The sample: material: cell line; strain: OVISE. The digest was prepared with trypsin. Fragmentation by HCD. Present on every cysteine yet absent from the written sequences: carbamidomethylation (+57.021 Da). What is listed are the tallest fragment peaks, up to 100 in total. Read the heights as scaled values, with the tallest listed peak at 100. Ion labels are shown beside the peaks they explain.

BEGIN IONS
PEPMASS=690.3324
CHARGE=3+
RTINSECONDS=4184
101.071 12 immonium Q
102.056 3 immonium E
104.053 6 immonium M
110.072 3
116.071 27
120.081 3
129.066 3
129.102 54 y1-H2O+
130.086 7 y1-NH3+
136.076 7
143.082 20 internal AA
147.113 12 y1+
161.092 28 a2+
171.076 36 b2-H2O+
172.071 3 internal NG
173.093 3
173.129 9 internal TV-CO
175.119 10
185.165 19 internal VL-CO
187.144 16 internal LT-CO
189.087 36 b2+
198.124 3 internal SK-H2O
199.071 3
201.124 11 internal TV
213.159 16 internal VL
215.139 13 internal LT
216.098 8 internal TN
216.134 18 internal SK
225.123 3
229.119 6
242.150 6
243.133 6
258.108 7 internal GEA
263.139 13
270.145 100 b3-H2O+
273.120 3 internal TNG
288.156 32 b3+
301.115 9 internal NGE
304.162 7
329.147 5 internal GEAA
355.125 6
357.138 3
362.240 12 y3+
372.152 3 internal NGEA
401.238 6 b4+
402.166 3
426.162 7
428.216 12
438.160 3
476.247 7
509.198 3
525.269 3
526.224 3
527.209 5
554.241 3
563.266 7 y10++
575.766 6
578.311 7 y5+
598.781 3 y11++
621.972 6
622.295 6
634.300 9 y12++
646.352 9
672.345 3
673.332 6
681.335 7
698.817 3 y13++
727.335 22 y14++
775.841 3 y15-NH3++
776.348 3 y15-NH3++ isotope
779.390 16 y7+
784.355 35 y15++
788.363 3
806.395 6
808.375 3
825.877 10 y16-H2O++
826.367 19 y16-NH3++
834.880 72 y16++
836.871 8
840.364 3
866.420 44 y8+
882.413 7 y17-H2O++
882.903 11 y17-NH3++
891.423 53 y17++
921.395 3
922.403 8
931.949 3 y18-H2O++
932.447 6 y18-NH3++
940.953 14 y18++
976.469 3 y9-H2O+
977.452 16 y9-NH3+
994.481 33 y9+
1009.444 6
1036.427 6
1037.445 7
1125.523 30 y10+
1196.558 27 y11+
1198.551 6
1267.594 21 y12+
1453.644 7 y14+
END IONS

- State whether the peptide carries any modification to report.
  Modifications to report: none.

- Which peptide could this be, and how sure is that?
  STVLTNGEAAMQSSNSESKK [very strong, 99%]

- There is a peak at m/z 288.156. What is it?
  mz=288.156; ion=b3+; description=the first 3 residues (STV), charge 1+

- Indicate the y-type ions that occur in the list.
  y1, y3, y5, y7, y8, y9, y10, y11, y12, y13, y14, y15, y16, y17 and y18.

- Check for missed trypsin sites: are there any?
  Cleavage was missed after K19, for a total of 1.

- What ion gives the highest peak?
  Ion: b3-H2O+. m/z: 270.145. Corresponds to the first 3 residues (STV), charge 1+ after loss of water.